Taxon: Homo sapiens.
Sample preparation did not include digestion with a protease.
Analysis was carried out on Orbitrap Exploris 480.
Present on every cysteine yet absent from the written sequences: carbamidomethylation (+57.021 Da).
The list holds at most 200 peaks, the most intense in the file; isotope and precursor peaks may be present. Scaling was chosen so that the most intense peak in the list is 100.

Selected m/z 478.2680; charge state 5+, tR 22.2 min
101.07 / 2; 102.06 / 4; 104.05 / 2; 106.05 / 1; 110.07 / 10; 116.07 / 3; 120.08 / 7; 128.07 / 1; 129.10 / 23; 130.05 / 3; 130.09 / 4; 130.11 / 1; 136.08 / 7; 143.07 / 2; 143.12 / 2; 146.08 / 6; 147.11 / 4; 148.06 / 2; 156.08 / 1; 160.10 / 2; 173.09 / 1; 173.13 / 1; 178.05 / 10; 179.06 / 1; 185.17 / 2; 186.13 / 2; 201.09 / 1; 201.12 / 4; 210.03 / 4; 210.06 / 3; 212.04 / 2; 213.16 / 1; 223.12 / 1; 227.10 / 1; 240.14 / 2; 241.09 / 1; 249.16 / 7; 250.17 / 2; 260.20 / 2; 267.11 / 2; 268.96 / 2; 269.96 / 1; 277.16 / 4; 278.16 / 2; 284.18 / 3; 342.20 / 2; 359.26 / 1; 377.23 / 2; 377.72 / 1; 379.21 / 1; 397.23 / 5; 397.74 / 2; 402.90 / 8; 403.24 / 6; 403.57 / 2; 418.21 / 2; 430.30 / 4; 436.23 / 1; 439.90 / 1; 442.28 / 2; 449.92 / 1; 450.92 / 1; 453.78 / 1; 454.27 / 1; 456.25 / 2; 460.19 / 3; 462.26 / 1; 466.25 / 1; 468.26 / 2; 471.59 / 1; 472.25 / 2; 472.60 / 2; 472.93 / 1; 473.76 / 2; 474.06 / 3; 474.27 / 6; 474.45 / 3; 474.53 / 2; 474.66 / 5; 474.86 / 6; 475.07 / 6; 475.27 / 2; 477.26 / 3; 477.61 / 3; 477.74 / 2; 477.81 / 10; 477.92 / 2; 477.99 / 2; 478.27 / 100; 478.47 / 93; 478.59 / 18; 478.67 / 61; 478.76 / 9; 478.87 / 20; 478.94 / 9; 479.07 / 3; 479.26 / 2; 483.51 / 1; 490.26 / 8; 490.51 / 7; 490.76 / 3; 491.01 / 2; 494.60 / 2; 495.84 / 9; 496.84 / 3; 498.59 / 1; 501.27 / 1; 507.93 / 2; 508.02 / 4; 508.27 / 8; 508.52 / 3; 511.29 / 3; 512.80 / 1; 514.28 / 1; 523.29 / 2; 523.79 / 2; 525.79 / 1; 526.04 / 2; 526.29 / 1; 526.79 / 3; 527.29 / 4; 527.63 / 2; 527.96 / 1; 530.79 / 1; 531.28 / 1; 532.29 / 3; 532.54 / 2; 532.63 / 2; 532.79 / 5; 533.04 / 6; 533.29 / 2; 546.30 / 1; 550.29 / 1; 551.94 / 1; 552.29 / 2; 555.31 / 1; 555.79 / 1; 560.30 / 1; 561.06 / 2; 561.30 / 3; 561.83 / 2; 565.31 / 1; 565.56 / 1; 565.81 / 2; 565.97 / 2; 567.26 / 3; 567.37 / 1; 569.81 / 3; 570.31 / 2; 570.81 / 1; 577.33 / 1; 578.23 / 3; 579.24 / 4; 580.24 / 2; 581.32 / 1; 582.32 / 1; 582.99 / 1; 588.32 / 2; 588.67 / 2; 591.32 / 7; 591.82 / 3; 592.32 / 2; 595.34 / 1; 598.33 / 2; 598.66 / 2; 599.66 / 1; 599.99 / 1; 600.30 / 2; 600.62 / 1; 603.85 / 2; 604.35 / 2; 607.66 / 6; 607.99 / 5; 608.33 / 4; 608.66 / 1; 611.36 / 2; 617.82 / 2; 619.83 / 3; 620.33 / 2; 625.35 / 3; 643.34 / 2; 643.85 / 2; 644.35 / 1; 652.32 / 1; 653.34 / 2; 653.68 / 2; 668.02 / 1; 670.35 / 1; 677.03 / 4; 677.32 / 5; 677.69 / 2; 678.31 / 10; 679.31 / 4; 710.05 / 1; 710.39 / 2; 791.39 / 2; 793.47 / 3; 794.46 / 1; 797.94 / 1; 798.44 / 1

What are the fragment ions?
101.07 -> Imm-Q; 102.06 -> Imm-E; 110.07 -> Imm-H; 129.10 -> y1-H2O+; 130.09 -> y1-NH3+; 130.11 -> y1-H2O+ isotope; 147.11 -> y1+; 260.20 -> y2+; 284.18 -> y5++; 359.26 -> y3+; 377.23 -> b6++; 397.23 -> y7++; 397.74 -> y7++ isotope; 402.90 -> y11+++; 403.24 -> y11+++ isotope; 403.57 -> y11+++ 2nd isotope; 430.30 -> y4+; 453.78 -> y8++; 456.25 -> b12+++; 468.26 -> b8-H2O++; 474.66 -> precursor-H2O^5; 474.86 -> precursor-NH3^5; 475.07 -> precursor-NH3^5 isotope; 475.27 -> precursor-NH3^5 2nd isotope; 478.27 -> precursor^5; 478.47 -> precursor^5 isotope; 478.67 -> precursor^5 2nd isotope; 478.87 -> precursor^5 3rd isotope; 494.60 -> b13+++; 511.29 -> y9++; 526.79 -> b9++; 527.29 -> b9++ isotope; 532.29 -> b14+++; 532.63 -> b14+++ isotope; 567.37 -> y5+; 582.32 -> b10-H2O++; 591.32 -> b10++; 591.82 -> b10++ isotope; 592.32 -> b10++ 2nd isotope; 595.34 -> y11-NH3++; 603.85 -> y11++; 604.35 -> y11++ isotope; 607.66 -> b16+++; 607.99 -> b16+++ isotope; 608.33 -> b16+++ 2nd isotope; 608.66 -> b16+++ 3rd isotope; 619.83 -> b11++; 620.33 -> b11++ isotope; 625.35 -> b5+; 653.34 -> b17+++; 677.03 -> b18+++; 710.05 -> b19+++; 710.39 -> b19+++ isotope; 793.47 -> y7+; 797.94 -> b14++; 798.44 -> b14++ isotope

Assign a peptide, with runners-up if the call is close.
[-17.0265]-QRTQKKAEVEGKDLPEHAVLK (confidence 0.99)

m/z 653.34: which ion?
The ion observed at m/z 653.34 is b17+++. It represents the first 17 residues (QRTQKKAEVEGKDLPEH), charge 3+.

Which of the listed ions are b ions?
b5, b6, b9, b10, b11, b12, b13, b14, b16, b17, b18 and b19.